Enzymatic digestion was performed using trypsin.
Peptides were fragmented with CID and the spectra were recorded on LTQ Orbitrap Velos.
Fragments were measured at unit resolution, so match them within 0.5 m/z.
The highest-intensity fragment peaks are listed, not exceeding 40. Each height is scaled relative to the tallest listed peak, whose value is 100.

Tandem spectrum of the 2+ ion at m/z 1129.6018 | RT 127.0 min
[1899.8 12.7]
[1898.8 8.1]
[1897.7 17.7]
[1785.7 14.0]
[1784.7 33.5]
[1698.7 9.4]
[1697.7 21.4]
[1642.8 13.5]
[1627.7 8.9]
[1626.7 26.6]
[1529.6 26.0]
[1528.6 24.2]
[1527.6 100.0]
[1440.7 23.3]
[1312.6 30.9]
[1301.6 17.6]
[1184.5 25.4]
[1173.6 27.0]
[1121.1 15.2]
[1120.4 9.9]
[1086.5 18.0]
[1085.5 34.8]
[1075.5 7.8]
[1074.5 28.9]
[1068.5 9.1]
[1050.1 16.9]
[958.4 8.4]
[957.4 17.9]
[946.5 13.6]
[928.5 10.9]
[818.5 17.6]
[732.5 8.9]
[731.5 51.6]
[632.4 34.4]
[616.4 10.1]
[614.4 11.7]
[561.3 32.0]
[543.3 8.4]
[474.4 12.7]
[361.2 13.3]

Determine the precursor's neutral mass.
The expression (m/z − 1.00728) × 2 evaluates to 2257.189 Da.

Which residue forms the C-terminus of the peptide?
Arginine, i.e. R.

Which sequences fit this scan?
[TMT6plex]-MLSAVSQQVQC[Nethylmaleimide]IQEALR
Confidence: very high, 99%

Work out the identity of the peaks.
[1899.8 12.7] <b14>
[1898.8 8.1] <?>
[1897.7 17.7] <?>
[1785.7 14.0] <y15 isotope>
[1784.7 33.5] <y15>
[1698.7 9.4] <y14 isotope>
[1697.7 21.4] <y14>
[1642.8 13.5] <b12>
[1627.7 8.9] <y13 isotope>
[1626.7 26.6] <y13>
[1529.6 26.0] <b11>
[1528.6 24.2] <y12 isotope>
[1527.6 100.0] <y12>
[1440.7 23.3] <y11>
[1312.6 30.9] <y10>
[1301.6 17.6] <b10>
[1184.5 25.4] <y9>
[1173.6 27.0] <b9>
[1121.1 15.2] <?>
[1120.4 9.9] <precursor-H2O^2>
[1086.5 18.0] <y8 isotope>
[1085.5 34.8] <y8>
[1075.5 7.8] <b8 isotope>
[1074.5 28.9] <b8>
[1068.5 9.1] <y8-NH3>
[1050.1 16.9] <?>
[958.4 8.4] <y7 isotope>
[957.4 17.9] <y7>
[946.5 13.6] <b7>
[928.5 10.9] <b7-H2O>
[818.5 17.6] <b6>
[732.5 8.9] <b5 isotope>
[731.5 51.6] <b5>
[632.4 34.4] <b4>
[616.4 10.1] <y5>
[614.4 11.7] <b4-H2O>
[561.3 32.0] <b3>
[543.3 8.4] <b3-H2O or y8^2>
[474.4 12.7] <b2>
[361.2 13.3] <b1>